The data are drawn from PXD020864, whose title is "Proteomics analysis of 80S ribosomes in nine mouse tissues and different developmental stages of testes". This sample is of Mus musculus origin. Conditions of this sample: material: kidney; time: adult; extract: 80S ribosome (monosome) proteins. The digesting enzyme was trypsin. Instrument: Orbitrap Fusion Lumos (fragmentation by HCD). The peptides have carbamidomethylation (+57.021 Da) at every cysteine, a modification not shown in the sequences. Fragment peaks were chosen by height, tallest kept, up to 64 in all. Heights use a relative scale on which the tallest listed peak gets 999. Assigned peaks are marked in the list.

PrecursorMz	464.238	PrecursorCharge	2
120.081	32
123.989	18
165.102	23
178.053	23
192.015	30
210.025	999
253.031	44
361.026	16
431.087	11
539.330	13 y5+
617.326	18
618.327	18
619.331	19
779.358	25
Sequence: MQEPAVPR [60%]; or something unlisted [40%]